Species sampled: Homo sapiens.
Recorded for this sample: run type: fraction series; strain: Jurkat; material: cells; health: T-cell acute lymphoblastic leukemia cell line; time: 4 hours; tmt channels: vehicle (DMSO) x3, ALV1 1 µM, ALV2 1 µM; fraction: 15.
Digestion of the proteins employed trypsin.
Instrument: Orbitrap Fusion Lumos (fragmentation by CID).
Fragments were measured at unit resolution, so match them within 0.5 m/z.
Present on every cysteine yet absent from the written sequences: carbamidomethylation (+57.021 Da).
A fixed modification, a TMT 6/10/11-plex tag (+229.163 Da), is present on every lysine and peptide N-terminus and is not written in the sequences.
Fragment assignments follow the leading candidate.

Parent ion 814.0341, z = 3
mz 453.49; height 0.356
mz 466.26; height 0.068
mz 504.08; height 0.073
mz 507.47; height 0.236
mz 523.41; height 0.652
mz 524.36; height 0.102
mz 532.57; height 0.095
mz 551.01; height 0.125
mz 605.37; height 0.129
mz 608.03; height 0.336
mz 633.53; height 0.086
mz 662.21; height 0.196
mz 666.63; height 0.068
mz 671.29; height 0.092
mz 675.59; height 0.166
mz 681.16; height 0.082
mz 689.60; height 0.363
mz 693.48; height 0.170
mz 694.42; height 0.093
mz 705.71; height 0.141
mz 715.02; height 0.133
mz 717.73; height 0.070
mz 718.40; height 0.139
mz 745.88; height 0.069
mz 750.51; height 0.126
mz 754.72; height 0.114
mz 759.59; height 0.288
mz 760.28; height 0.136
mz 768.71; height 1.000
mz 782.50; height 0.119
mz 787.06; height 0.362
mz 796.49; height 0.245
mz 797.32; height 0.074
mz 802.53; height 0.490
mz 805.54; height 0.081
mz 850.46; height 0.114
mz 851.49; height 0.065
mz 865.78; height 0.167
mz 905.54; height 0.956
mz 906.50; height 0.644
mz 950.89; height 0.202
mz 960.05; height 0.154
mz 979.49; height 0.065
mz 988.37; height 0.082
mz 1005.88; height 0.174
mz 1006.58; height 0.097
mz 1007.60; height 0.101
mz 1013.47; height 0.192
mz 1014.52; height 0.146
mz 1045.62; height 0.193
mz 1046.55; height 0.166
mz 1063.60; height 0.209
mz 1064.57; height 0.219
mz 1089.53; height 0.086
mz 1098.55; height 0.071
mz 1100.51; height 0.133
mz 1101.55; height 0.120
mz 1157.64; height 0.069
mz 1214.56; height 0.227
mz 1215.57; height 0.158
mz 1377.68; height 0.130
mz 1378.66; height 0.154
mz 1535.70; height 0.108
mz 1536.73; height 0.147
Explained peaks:
466.26	y4+
523.41	y5+
693.48	y7+
905.54	y9+
453.49	y9++
1006.58	y10+
504.08	y10++
1063.60	y11+
532.57	y11++
671.29	y14++
850.46	b6+
1013.47	b7+
507.47	b7++
1100.51	b8+
551.01	b8++
1157.64	b9+
1214.56	b10+
608.03	b10++
1377.68	b11+
689.60	b11++
717.73	b12++
1535.70	b13+
768.71	b13++
1045.62	y11-H2O+
633.53	y13-H2O++
787.06	y16-H2O++
759.59	b13-H2O++
1007.60	b19-H2O++
524.36	y5+ isotope
694.42	y7+ isotope
851.49	b6+ isotope
906.50	y9+ isotope
1014.52	b7+ isotope
1215.57	b10+ isotope
Interpretation: MGM[Oxidation]GNNYSGGYGTPDGLGGYGR[Methyl], probability 50% / M[Oxidation]GMGNNYSGGYGTPDGLGGYGR[Methyl], probability 35% / other, probability 15%
Localization is not certain.
Source protein: Heterogeneous nuclear ribonucleoprotein H3 (HNRNPH3, P31942)
Position in protein: 302-323
Protein's organism: Homo sapiens
Neutral mass: 2439.080 Da